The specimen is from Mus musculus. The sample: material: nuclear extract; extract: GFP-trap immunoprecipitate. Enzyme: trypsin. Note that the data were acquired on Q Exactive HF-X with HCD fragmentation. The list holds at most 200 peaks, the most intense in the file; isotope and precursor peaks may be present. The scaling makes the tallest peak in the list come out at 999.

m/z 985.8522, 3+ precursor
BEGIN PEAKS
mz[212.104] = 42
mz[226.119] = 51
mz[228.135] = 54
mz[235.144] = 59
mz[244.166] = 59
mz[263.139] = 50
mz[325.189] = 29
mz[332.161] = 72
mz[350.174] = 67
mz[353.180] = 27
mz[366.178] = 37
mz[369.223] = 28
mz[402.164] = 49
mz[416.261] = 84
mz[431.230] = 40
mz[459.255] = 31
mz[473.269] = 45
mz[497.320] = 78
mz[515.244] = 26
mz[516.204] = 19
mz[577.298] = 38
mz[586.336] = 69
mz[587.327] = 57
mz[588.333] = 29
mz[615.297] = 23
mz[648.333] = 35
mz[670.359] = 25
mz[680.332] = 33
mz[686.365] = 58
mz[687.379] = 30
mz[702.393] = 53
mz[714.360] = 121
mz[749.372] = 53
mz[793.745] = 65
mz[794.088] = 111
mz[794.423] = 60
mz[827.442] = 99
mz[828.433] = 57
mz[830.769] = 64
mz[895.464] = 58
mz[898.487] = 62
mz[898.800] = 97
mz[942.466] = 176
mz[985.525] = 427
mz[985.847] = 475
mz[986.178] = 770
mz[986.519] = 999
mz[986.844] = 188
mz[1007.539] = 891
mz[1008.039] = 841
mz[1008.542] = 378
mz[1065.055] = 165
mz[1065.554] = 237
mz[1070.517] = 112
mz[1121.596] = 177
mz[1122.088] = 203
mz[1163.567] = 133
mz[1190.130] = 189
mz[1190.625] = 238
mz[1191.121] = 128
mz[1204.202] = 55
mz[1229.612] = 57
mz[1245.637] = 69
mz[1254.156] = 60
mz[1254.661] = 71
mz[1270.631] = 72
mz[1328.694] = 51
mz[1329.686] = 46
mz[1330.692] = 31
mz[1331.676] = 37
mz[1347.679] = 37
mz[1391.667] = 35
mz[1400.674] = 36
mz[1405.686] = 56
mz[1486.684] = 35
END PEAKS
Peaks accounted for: internal PQ 226.119; internal VQ 228.135; a2 235.144; b2 263.139; b3-H2O 332.161; b3 350.174; internal HLD 366.178; y3 416.261; b4-H2O 431.230; b5 577.298; b12 2+ 648.333; y5-NH3 670.359; a6 686.365; y5 687.379; y11 2+ 702.393; b6 714.360; b7 827.442; b8 942.466; p 3+ 985.847; p 3+ isotope 986.178; p 3+ 2nd isotope 986.519; p 3+ 3rd isotope 986.844; y17 2+ 1007.539; y17 2+ isotope 1008.039; y17 2+ 2nd isotope 1008.542; y18 2+ 1065.055; y18 2+ isotope 1065.554; y19 2+ 1121.596; y19 2+ isotope 1122.088; y20 2+ 1190.130; y20 2+ isotope 1190.625; y20 2+ 2nd isotope 1191.121; y21-NH3 2+ 1245.637; y21 2+ 1254.156; y21 2+ isotope 1254.661; b22 2+ 1270.631; b13-H2O 1405.686
Suggested sequence: VYSVQHLDPQGAQELLEFTIRDLQR, probability 90%
Mods: none; Elemental formula: C131H207N37O41; Matched intensity: 76%; Bonds covered: 11 of 24; Organism: Mus musculus; Neutral mass: 2954.535 Da; Order taken from the database: V1-Y2, P9-A12, Q13-E14, L15-I20, R21-D22, L23-R25